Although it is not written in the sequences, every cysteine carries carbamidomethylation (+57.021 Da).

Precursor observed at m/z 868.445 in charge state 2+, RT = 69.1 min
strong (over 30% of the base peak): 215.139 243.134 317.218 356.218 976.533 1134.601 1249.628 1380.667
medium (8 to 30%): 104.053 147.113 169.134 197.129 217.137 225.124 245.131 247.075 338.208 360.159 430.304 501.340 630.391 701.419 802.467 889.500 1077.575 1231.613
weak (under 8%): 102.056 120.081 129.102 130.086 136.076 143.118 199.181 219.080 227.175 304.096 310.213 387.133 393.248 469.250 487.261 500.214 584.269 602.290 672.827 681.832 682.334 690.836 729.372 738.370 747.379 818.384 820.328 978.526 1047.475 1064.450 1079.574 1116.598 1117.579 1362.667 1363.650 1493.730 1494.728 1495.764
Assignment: ELLMN(deam)GTSSTAEAIGLK
P(correct): 99%
Modified residues: deamidation on N5
Chemical formula: C73H126N18O28S
Calculated monoisotopic mass: 1734.8710 Da
Matched intensity: 88%
Bonds covered: 13 of 16
From protein: Double-stranded RNA-binding protein Staufen homolog 2 (STAU2, Q9NUL3)
Neutral mass: 1734.875 Da
Stretches of unproven order: E1-L2, A11-E12, G15-L16
Matched peaks: {"a_1": 102.056, "imm. M": 104.053, "y_1-H2O": 129.102, "y_1-NH3": 130.086, "y_1": 147.113, "int(LL-CO)": 199.181, "a_2": 215.139, "int(LM-CO)": 217.137, "int(MN(deam)-CO)": 219.080, "b_2-H2O": 225.124, "int(LL)": 227.175, "b_2": 243.134, "int(LM)": 245.131, "int(MN(deam))": 247.075, "int(MN(deam)G)": 304.096, "y_3": 317.218, "b_3-H2O": 338.208, "b_3": 356.218, "int(LMN(deam))": 360.159, "y_4": 430.304, "b_4-H2O": 469.250, "b_4": 487.261, "y_5": 501.340, "b_5-H2O": 584.269, "b_5": 602.290, "y_14-H2O++": 681.832, "y_14-H2O++ isotope": 682.334, "y_14++": 690.836, "y_7": 701.419, "y_15-H2O++": 738.370, "y_15++": 747.379, "y_8": 802.467, "y_9": 889.500, "y_10": 976.533, "y_11": 1077.575, "y_12-H2O": 1116.598, "y_12-NH3": 1117.579, "y_12": 1134.601, "y_13-H2O": 1231.613, "y_13": 1249.628, "y_14-H2O": 1362.667, "y_14-NH3": 1363.650, "y_14": 1380.667}

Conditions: The sample analysed here came from Homo sapiens. Sample details: extract: whole proteome; method: triplex SILAC (light/medium/heavy), basic reversed-phase fractionation, Q Exactive; silac mix: light DMSO, medium lenalidomide 1 uM, heavy lenalidomide 10 uM; fraction: 05. Proteolysis: trypsin. The spectra were recorded with HCD fragmentation.